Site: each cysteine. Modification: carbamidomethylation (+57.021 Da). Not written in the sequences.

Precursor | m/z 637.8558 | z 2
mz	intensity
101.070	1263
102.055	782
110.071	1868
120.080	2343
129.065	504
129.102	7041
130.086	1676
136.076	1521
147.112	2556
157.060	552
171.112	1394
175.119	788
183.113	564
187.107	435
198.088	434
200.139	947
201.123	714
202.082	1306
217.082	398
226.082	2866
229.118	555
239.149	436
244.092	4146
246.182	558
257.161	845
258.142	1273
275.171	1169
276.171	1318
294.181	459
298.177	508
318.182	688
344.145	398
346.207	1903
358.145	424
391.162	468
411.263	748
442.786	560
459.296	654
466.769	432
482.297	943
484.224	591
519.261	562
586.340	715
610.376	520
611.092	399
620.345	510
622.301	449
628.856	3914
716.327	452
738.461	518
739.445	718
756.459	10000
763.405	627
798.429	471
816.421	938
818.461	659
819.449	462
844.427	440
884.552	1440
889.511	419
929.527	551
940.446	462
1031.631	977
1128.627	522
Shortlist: {"[+42.0106]-SNFKPSLLAQK": "99%"}
Modifications: acetylation on the N-terminus | Chemical formula: C58H95N15O17 | Monoisotopic mass: 1273.7030 Da | Explained intensity: 73% | Species: Homo sapiens | Neutral mass: 1273.697 Da | Order not shown by the fragments: S1-N2, P5-L7
Labelled peaks: 101.070 Q immonium; 102.055 a1; 120.080 F immonium; 129.102 y1-H2O; 130.086 y1-NH3; 147.112 y1; 183.113 SL-H2O internal; 201.123 SL internal; 226.082 b2-H2O; 244.092 b2; 257.161 y2-H2O; 258.142 y2-NH3; 275.171 y2; 276.171 FK internal; 298.177 PSL internal; 346.207 y3; 391.162 b3; 411.263 PSLL internal; 442.786 y8(2+); 459.296 y4; 482.297 PSLLA internal; 519.261 b4; 628.856 precursor-H2O(2+); 738.461 y7-H2O; 739.445 y7-NH3; 756.459 y7; 798.429 b7-H2O; 816.421 b7; 884.552 y8; 929.527 b8; 1031.631 y9; 1128.627 b10

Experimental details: Taxon: Homo sapiens. Digestion was done with trypsin. The technique used to fragment the peptides was HCD.